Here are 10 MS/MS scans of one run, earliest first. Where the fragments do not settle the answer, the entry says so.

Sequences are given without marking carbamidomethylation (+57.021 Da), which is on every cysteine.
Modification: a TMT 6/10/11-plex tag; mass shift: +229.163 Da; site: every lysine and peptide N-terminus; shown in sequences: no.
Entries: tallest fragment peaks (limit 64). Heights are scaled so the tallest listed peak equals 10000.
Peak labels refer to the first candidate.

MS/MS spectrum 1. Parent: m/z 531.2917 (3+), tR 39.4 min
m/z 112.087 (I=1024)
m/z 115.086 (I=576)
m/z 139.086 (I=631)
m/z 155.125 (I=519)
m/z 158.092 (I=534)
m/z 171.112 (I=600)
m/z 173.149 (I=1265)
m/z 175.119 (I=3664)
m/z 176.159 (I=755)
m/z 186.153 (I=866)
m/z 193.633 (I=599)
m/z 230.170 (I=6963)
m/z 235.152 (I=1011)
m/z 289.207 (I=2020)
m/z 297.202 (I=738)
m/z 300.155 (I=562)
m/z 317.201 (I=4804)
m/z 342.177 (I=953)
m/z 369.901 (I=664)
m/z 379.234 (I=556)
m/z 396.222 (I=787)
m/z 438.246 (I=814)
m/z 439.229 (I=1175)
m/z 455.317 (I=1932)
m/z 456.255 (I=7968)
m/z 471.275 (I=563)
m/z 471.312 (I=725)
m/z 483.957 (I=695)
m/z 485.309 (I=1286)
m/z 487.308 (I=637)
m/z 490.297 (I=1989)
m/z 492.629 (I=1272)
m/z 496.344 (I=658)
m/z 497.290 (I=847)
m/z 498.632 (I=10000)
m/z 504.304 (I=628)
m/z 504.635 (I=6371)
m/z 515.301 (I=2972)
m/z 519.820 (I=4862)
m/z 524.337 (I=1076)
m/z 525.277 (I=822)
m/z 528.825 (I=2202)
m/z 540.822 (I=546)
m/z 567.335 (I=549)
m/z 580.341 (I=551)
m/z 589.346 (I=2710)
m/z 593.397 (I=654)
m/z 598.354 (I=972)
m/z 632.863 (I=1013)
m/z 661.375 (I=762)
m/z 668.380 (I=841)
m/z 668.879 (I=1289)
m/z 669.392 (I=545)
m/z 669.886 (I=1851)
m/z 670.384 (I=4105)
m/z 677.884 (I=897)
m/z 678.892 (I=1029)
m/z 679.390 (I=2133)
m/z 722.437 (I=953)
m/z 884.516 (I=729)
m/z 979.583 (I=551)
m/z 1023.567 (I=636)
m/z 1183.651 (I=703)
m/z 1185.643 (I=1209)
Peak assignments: y1 = 175.119 | y4 = 456.255 | b1 = 317.201 | b3 = 515.301 | b5++ = 485.309 | y1-NH3 = 158.092 | y3-NH3 = 342.177 | y4-H2O = 438.246 | y4-NH3 = 439.229 | y5-H3PO4 = 525.277 | y7-H3PO4 = 979.583 | y7-H3PO4++ = 490.297 | y8-H3PO4++ = 540.822 | y9-H3PO4++ = 589.346 | b3-H2O = 497.290 | b6-H3PO4++ = 519.820 | a1 = 289.207 | a3 = 487.308 | p-H3PO4+++ = 498.632 | int(PK) = 455.317 | immonium R-NH3 = 112.087 | whole tag = 230.170
Ranked matches: {"SPTPKS(ph)PPSR": 0.99}

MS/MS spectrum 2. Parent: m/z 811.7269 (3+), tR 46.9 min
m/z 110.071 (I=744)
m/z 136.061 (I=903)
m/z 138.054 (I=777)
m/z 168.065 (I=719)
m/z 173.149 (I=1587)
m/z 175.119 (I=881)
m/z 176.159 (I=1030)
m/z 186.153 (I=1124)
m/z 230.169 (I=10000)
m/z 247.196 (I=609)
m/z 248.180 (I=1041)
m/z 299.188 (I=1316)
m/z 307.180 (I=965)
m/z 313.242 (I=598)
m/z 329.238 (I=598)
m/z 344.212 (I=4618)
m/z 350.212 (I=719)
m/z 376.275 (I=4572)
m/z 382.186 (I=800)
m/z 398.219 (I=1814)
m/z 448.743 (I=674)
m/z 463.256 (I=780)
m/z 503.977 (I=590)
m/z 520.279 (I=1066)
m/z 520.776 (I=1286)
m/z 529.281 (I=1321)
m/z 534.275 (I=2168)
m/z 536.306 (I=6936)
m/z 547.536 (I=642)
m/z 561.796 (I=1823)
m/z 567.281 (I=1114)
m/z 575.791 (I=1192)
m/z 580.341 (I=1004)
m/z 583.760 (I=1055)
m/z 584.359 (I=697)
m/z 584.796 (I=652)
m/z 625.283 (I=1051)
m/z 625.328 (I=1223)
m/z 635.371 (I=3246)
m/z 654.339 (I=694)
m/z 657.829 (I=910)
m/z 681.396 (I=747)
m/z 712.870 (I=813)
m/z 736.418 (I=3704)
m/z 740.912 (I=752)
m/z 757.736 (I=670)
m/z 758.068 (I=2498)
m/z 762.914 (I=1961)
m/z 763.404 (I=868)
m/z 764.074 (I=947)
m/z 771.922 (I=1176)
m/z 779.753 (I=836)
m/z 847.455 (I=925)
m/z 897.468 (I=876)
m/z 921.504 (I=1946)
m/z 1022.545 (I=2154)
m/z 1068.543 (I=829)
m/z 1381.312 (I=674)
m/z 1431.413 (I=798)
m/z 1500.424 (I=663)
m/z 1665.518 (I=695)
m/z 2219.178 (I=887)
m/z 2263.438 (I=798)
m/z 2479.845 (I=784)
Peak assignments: y1 = 376.275 | y2 = 536.306 | y3 = 635.371 | y4 = 736.418 | y6 = 921.504 | y7 = 1022.545 | b1 = 344.212 | b3++ = 299.188 | y5-NH3 = 847.455 | b3-NH3 = 580.341 | b5-H3PO4++ = 398.219 | b6-H3PO4++ = 448.743 | b8-H3PO4++ = 534.275 | whole tag = 230.169
Ranked matches: {"NPRES(ph)TGNM(ox)VTGQTVCK": 0.95}

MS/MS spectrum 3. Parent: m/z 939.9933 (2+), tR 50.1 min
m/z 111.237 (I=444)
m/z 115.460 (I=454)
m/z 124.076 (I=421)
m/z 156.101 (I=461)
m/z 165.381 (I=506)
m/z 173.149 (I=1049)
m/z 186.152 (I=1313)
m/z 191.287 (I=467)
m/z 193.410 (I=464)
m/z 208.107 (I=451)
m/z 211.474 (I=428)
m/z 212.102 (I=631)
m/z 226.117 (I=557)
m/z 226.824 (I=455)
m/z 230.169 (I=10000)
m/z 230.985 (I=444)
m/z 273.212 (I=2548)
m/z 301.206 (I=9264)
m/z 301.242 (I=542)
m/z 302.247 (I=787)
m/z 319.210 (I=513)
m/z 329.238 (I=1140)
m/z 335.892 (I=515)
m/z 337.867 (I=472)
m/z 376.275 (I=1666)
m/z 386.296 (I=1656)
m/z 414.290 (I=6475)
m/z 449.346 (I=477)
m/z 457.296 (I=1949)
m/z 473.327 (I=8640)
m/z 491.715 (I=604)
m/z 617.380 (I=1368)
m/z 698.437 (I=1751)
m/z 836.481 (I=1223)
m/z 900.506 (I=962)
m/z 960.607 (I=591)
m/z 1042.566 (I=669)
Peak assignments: y1 = 376.275 | y2 = 473.327 | y4 = 698.437 | b1 = 301.206 | b2 = 414.290 | y8-H3PO4 = 1042.566 | a1 = 273.212 | a2 = 386.296 | int(PN) = 212.102 | int(PQ) = 226.117 | whole tag = 230.169
Ranked matches: {"ALPNNTSSS(ph)PQPK": 0.55, "ALPNNT(ph)SSSPQPK": 0.15, "ALPNNTS(ph)SSPQPK": 0.15, "ALPNNTSS(ph)SPQPK": 0.15}
Same sequence; the site is what is uncertain.

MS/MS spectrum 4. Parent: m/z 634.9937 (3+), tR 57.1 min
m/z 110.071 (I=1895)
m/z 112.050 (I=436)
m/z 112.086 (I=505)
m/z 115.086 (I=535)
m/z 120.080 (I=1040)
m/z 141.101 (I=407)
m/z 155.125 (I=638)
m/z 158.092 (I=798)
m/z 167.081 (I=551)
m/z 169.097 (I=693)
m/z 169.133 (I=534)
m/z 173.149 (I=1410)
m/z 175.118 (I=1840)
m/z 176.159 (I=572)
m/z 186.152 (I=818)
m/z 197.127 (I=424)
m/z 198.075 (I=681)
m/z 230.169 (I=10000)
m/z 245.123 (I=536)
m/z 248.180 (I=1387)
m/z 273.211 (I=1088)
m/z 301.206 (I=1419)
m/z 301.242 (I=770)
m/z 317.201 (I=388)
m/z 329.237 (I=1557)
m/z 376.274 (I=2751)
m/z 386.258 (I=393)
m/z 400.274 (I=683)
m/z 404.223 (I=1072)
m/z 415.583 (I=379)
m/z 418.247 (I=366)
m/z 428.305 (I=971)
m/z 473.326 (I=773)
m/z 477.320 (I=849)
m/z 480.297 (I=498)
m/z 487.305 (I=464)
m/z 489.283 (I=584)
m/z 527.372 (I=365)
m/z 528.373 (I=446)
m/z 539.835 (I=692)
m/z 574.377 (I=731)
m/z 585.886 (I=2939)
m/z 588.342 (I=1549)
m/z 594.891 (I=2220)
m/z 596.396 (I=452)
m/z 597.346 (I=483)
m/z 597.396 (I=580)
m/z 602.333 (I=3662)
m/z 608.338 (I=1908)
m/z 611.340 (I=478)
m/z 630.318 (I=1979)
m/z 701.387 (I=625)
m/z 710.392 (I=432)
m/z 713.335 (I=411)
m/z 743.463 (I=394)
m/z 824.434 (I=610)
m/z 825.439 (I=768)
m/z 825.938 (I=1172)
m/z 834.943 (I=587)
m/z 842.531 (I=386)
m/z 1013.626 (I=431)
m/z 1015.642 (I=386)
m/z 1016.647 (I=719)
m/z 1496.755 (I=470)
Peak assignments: y1 = 175.118 | y4 = 404.223 | y6 = 630.318 | b1 = 301.206 | b2 = 400.274 | b3 = 487.305 | b4 = 602.333 | b5++ = 480.297 | y1-NH3 = 158.092 | y2-NH3 = 245.123 | b7-H3PO4++ = 588.342 | b9-H3PO4++ = 701.387 | a1 = 273.211 | immonium R-NH3 = 112.086 | immonium F = 120.080 | whole tag = 230.169
Ranked matches: {"AVSDKFS(ph)PEAASR": 0.99}

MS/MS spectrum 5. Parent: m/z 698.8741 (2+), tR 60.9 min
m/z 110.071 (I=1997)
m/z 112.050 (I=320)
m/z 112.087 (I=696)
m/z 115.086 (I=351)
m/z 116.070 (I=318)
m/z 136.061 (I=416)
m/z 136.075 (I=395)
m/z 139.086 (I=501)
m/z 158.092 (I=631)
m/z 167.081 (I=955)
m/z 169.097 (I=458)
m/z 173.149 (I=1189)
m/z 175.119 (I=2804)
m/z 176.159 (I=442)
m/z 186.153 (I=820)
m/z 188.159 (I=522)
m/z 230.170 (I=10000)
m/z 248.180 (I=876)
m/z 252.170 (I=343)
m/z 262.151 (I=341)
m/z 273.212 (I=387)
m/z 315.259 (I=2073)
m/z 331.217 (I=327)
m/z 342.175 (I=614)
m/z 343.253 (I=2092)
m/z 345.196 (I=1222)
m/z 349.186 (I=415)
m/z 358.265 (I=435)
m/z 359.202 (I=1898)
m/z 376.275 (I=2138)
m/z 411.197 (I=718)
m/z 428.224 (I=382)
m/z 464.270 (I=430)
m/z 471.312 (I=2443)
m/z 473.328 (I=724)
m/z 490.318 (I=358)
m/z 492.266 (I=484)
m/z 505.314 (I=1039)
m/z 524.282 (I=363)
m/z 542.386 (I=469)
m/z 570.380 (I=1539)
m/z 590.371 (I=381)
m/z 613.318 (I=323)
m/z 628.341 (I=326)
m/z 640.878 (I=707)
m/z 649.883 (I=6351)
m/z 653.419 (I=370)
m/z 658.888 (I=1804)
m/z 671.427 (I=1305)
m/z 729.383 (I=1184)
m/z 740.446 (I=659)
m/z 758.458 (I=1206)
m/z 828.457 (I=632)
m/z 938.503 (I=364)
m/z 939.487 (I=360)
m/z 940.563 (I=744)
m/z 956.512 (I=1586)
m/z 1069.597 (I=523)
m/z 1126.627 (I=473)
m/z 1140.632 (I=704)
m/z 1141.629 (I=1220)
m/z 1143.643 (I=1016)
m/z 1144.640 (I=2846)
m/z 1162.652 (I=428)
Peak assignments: y1 = 175.119 | y2 = 262.151 | y3 = 359.202 | b1 = 343.253 | b2 = 471.312 | b3 = 570.380 | b4 = 671.427 | b5 = 758.458 | y1-NH3 = 158.092 | y3-NH3 = 342.175 | y4-H3PO4 = 428.224 | y6-H3PO4 = 628.341 | y7-H3PO4 = 729.383 | y8-H3PO4 = 828.457 | y9-H3PO4 = 956.512 | b4-H2O = 653.419 | b5-H2O = 740.446 | b7-H3PO4 = 940.563 | a1 = 315.259 | a3 = 542.386 | p-H3PO4++ = 649.883 | immonium R-NH3 = 112.087 | whole tag = 230.170
Ranked matches: {"IQVTSLS(ph)PSR": 0.99}

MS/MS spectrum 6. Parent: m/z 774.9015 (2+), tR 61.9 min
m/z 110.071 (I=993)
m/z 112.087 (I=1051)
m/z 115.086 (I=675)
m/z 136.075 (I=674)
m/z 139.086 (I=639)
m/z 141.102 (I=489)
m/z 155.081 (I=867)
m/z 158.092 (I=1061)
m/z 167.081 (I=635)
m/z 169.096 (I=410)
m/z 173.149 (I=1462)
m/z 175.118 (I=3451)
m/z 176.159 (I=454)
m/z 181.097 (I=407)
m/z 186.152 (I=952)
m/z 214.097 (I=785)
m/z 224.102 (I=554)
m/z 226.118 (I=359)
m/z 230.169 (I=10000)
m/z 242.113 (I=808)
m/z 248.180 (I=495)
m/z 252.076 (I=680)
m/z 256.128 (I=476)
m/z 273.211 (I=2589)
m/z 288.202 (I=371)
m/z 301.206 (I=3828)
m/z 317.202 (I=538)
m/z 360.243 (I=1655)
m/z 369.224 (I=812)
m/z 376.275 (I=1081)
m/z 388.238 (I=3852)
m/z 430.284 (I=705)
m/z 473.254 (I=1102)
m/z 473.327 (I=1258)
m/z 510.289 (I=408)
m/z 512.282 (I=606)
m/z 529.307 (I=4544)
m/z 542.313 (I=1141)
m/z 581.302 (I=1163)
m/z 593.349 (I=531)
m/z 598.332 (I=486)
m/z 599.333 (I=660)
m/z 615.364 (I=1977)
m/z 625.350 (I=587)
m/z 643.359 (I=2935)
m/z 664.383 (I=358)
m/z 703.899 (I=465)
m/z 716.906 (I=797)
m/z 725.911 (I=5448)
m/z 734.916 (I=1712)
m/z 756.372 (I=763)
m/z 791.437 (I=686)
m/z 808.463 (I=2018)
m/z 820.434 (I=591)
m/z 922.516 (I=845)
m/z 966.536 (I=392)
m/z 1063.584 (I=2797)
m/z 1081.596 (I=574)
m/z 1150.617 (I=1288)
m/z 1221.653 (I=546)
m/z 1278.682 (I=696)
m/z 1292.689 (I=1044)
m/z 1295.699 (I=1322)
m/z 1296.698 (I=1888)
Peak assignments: y1 = 175.118 | y2 = 288.202 | y5 = 529.307 | b1 = 301.206 | b2 = 388.238 | b4 = 542.313 | b5 = 643.359 | y1-NH3 = 158.092 | y5-NH3 = 512.282 | y6-H3PO4 = 598.332 | y8-H3PO4 = 808.463 | y10-H3PO4 = 966.536 | y11-H3PO4 = 1063.584 | y12-H3PO4 = 1150.617 | b5-H2O = 625.350 | b8-H3PO4 = 922.516 | a1 = 273.211 | a2 = 360.243 | a5 = 615.364 | p-H3PO4++ = 725.911 | int(PG) = 155.081 | int(SPG-H2O) = 224.102 | int(SPG) = 242.113 | int(PGT) = 256.128 | immonium R-NH3 = 112.087 | whole tag = 230.169
Ranked matches: {"ASPGTPLS(ph)PGSLR": 0.99}

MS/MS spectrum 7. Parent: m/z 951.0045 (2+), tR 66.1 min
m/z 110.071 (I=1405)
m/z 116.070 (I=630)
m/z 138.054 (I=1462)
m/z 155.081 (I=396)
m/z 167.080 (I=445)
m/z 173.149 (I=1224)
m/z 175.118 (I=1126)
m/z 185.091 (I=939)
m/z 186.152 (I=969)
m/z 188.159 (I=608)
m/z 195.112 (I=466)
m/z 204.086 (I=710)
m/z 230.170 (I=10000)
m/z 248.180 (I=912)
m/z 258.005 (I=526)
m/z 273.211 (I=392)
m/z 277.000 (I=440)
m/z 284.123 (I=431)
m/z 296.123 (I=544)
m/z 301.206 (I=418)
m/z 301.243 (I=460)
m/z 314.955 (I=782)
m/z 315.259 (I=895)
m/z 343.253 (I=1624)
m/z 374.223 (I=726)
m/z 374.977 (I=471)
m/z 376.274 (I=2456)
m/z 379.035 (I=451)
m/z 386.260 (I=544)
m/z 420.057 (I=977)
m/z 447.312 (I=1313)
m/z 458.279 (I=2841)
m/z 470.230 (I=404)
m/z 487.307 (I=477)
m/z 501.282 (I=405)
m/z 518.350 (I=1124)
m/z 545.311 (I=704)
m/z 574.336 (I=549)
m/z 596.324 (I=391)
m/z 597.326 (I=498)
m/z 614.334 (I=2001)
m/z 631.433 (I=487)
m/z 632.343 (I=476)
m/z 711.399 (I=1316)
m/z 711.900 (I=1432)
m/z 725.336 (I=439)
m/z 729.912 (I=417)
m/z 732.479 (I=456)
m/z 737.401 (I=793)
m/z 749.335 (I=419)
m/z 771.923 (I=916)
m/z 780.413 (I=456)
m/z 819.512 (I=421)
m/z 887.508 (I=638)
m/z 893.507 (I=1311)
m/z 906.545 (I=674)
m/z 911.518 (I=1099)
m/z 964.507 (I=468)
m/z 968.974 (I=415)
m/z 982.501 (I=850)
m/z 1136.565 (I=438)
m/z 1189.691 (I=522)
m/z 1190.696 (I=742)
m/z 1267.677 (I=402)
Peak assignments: y1 = 376.274 | y2 = 447.312 | y3 = 518.350 | y4 = 631.433 | y5 = 732.479 | y6 = 819.512 | y7 = 906.545 | y10 = 1189.691 | b1 = 343.253 | b2 = 458.279 | b3 = 545.311 | b4-H3PO4 = 614.334 | a1 = 315.259 | whole tag = 230.170 | y10 isotope = 1190.696
Ranked matches: {"LDSS(ph)PSVSSTLAAK": 0.80, "LDSSPS(ph)VSSTLAAK": 0.15}
Same sequence; the site is what is uncertain.

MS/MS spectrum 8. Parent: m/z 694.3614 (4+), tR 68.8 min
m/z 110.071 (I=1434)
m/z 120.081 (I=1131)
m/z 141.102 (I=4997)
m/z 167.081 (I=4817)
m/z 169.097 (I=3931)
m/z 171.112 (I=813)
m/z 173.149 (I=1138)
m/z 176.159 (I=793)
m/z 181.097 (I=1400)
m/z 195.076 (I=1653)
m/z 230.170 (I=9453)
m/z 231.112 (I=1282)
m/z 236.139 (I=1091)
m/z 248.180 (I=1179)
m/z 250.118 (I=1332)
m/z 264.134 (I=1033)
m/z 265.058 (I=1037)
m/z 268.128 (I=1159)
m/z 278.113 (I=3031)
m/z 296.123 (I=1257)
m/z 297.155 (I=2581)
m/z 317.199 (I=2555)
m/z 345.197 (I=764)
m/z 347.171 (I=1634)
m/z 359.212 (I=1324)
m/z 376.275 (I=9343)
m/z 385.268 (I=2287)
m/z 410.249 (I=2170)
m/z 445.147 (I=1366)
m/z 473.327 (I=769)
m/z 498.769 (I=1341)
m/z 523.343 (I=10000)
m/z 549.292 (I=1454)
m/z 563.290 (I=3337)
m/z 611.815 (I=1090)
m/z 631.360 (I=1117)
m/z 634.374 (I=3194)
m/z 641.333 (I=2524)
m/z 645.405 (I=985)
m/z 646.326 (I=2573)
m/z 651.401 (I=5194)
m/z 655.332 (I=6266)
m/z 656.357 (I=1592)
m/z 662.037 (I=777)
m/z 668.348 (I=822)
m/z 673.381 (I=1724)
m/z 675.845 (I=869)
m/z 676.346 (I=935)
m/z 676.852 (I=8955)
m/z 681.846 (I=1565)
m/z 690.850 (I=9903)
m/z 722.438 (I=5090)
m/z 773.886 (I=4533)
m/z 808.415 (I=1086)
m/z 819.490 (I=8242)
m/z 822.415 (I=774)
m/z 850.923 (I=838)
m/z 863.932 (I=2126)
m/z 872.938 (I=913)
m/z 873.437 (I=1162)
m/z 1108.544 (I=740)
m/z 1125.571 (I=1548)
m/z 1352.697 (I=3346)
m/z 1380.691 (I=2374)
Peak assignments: y1 = 376.275 | y2 = 523.343 | y3 = 651.401 | y4 = 722.438 | y5 = 819.490 | y5++ = 410.249 | b1 = 359.212 | b4 = 673.381 | b7++ = 498.769 | b8 = 1125.571 | b8++ = 563.290 | b9++ = 611.815 | b10++ = 655.332 | b11 = 1380.691 | b11++ = 690.850 | y3-NH3 = 634.374 | b4-NH3 = 656.357 | b8-NH3 = 1108.544 | b10-H2O++ = 646.326 | b11-H2O++ = 681.846 | b13-H3PO4++ = 773.886 | b14-H3PO4++ = 822.415 | b15-H3PO4++ = 872.938 | a11 = 1352.697 | int(AP-CO) = 141.102 | int(AP) = 169.097 | int(PS(ph)) = 265.058 | int(PAQ) = 297.155 | int(AQF) = 347.171 | immonium F = 120.081 | whole tag = 230.170 | b15-H3PO4++ isotope = 873.437
Ranked matches: {"EASRPPEEPSAPS(ph)PTLPAQFK": 0.98}

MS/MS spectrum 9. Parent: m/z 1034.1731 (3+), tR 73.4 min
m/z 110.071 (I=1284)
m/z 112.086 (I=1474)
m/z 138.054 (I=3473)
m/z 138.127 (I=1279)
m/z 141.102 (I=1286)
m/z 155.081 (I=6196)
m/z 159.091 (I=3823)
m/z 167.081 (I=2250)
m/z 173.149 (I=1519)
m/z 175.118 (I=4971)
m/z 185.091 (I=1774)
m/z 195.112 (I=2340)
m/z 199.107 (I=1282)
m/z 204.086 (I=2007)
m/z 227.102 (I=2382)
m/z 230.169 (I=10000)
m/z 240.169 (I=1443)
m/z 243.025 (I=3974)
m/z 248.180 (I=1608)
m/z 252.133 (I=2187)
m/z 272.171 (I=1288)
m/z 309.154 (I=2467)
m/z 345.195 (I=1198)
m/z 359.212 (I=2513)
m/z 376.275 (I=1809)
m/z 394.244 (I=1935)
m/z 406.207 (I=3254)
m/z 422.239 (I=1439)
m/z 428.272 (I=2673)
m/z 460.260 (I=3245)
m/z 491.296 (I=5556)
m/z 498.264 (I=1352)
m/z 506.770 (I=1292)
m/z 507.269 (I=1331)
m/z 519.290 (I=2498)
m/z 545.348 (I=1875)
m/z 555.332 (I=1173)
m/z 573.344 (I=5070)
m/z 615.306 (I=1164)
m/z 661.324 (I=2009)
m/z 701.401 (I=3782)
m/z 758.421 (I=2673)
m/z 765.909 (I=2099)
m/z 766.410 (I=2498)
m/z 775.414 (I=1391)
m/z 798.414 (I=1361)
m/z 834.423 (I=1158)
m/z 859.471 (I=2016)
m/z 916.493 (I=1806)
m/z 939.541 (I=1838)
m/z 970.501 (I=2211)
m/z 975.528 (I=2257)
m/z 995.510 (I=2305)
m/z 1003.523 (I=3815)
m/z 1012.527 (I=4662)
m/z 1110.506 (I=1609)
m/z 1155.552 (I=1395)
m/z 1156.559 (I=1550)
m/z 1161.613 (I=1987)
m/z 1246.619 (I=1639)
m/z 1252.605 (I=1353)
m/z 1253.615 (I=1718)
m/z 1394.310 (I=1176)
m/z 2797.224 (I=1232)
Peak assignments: y1 = 175.118 | y3 = 428.272 | y9 = 1110.506 | b1 = 359.212 | b2 = 460.260 | b3 = 573.344 | b4 = 701.401 | b5 = 758.421 | b6 = 859.471 | b7 = 916.493 | b8 = 1003.523 | b10 = 1246.619 | y9-H3PO4 = 1012.527 | y9-H3PO4++ = 506.770 | y15-H3PO4++ = 765.909 | b3-H2O = 555.332 | a3 = 545.348 | a8 = 975.528 | int(PPG) = 252.133 | int(PGPG) = 309.154 | int(PPGPG) = 406.207 | int(PGPGI) = 422.239 | int(PPGPGI) = 519.290 | immonium R-NH3 = 112.086 | immonium W = 159.091 | whole tag = 230.169 | y9-H3PO4++ isotope = 507.269 | y15-H3PO4++ isotope = 766.410
Ranked matches: {"ETIQGTGSWGPEPPGPGIPPAYSS(ph)PRR": 0.70, "ETIQGTGSWGPEPPGPGIPPAYS(ph)SPRR": 0.25}
Same sequence; the site is what is uncertain.

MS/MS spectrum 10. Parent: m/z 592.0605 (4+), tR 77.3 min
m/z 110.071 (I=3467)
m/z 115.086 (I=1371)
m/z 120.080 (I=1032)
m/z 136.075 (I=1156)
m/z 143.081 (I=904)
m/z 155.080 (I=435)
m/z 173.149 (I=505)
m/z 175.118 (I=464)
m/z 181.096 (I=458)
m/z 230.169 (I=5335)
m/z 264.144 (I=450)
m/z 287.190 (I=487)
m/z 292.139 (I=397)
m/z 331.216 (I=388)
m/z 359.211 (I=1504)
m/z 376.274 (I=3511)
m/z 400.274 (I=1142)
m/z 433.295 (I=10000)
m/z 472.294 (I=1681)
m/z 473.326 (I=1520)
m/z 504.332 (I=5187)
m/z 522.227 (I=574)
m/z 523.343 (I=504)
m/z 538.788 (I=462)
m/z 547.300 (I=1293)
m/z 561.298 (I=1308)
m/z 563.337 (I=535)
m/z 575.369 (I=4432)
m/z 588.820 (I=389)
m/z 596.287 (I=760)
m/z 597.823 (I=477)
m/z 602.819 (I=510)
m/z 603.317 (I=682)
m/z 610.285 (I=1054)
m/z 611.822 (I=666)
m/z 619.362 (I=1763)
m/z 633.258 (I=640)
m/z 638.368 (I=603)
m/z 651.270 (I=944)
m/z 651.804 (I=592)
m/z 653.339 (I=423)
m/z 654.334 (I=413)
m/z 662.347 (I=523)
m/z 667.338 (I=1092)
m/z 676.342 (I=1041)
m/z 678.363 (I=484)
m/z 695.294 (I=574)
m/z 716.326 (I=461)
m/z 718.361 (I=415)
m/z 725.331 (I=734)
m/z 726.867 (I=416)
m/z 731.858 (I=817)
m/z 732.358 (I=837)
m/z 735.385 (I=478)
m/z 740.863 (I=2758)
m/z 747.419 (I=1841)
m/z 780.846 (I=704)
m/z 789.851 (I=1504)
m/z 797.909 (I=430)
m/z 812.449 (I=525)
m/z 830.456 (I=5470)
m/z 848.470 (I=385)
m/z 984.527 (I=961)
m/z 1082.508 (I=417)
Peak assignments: y1 = 376.274 | y2 = 433.295 | y3 = 504.332 | y4 = 575.369 | b1 = 359.211 | b2 = 472.294 | b3 = 619.362 | b4 = 747.419 | b7 = 1082.508 | b8++ = 610.285 | b10++ = 725.331 | b11++ = 789.851 | b5-H3PO4 = 830.456 | b7-H3PO4 = 984.527 | b8-H3PO4++ = 561.298 | b9-H3PO4++ = 611.822 | b9-H2O++ = 651.804 | b10-H3PO4++ = 676.342 | b10-H2O++ = 716.326 | b11-H3PO4++ = 740.863 | b11-H2O++ = 780.846 | a1 = 331.216 | int(AA-CO) = 115.086 | int(AA) = 143.081 | int(PG) = 155.080 | int(PGH) = 292.139 | int(PGHTE) = 522.227 | int(PGHTEE) = 651.270 | immonium H = 110.071 | immonium F = 120.080 | whole tag = 230.169
Ranked matches: {"ELFQT(ph)PGHTEELVAAGK": 0.99}

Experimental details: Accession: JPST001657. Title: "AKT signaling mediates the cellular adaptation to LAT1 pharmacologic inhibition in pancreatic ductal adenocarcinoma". Taxon: Homo sapiens. The study asks how pancreatic cancer cells adapt to pharmacologic inhibition of the amino acid transporter LAT1. MIA PaCa-2 cells were treated with the LAT1 inhibitor JPH203, and a second experiment combined it with the AKT inhibitor MK-2206. Each experiment is one TMT-multiplexed set: the phosphoproteomics set was enriched by IMAC and run as several fractions, and the combination set was run as two runs. Peptides were produced with trypsin as the protease. Spectrometer: Q Exactive.